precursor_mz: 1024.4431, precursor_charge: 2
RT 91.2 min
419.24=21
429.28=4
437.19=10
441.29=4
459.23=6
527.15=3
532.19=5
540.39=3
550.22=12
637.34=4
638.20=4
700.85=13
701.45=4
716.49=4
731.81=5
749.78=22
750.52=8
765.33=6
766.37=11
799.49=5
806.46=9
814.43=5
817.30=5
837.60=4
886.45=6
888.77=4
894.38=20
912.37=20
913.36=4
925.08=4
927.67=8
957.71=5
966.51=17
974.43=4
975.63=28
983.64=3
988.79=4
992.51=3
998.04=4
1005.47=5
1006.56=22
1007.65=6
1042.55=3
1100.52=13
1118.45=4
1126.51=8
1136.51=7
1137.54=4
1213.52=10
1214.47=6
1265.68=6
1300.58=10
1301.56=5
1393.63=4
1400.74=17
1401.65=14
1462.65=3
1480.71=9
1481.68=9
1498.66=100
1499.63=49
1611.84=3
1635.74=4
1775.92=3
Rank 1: EFC[+57.0215]IPTSSTIEQQNS[+79.9663]AR, very likely
Monoisotopic mass: 2046.8718 Da | Error: -0.1 ppm | Intensity explained: 76% | Backbone bonds with an ion: 12 of 16 | Measured neutral mass: 2046.872 Da | Residues whose order the peaks leave open: E1-F2, T9-I10, S15-R17
Peak annotations: y13 1498.66, y13 13C 1499.63, prec-H3PO4++ 975.63, y13++ 749.78, b3-H2O 419.24, y7-H2O or a8 894.38, y7 912.37, y13-H3PO4 1400.74, y12 1401.65, y13-H3PO4++ 700.85, b4 550.22, y6-NH3 766.37, y10 1213.52, b3 437.19, y11 1300.58, y14++ 806.46, y13-H2O 1480.71, y9 1126.51, b10 1136.51, y10 13C 1214.47, y6-H2O 765.33, b11 1265.68, y15++ 886.45, y11 13C 1301.56, b4-H2O 532.19, y7-H3PO4 814.43, b7-H2O 817.30, b9-H2O 1005.47, y7 13C 913.36, b10 13C 1137.54, y15-H3PO4++ 837.60, y5-NH3 638.20, b12 1393.63, b14 1635.74, y5-H2O 637.34, y4-H3PO4 429.28, b10-H2O 1118.45, b16-H3PO4 1775.92, y14 1611.84, y4 527.15

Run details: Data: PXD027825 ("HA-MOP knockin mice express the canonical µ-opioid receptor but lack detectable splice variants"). organism=Mus musculus. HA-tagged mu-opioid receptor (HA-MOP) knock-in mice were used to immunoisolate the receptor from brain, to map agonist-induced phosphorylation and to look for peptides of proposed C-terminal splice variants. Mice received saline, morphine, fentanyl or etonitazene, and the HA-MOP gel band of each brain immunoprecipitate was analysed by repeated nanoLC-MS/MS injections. Sample details: material: brain HA immunoprecipitate, HA-MOP gel band; genotype: HA-MOP knock-in (HA-tagged Oprm1); treatment: fentanyl; dose: 300 µg/kg i.p; time: 15 min; extract: anti-HA immunoprecipitation, in-gel tryptic digest. Protein cleavage by trypsin. For these measurements the instrument was LTQ Orbitrap Velos and fragmentation was done by CID. Fragment m/z values are accurate only to about 0.5.